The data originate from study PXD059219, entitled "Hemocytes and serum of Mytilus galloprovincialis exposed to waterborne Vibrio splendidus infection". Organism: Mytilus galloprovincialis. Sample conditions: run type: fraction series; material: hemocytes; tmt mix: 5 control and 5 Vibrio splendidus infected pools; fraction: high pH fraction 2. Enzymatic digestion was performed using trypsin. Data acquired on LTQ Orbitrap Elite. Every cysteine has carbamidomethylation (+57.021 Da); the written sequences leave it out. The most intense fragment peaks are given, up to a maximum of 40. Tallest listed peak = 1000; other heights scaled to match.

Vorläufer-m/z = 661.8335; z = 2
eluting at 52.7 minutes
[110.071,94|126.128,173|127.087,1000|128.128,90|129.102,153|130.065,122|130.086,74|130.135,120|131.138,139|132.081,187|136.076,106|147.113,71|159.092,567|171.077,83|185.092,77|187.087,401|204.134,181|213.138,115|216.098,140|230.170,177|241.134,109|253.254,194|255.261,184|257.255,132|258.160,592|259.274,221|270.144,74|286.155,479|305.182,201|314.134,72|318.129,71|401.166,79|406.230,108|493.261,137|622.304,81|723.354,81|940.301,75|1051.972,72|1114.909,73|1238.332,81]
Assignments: 258.160 (a2), 159.092 (immonium W), 286.155 (b2), 305.182 (y3), 204.134 (y2), 129.102 (y1-H2O), 493.261 (y5), 406.230 (y4), 622.304 (y6), 723.354 (y7), 130.086 (y1-NH3), 318.129 (internal TES), 147.113 (y1)
Top candidate: VWVNTTESTTGK
Estimated probability: 0.99
Chemical formula: C57H91N15O21; Mass error: +0.8 ppm; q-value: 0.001; Species: Mytilus galloprovincialis; Precursor neutral mass: 1321.652 Da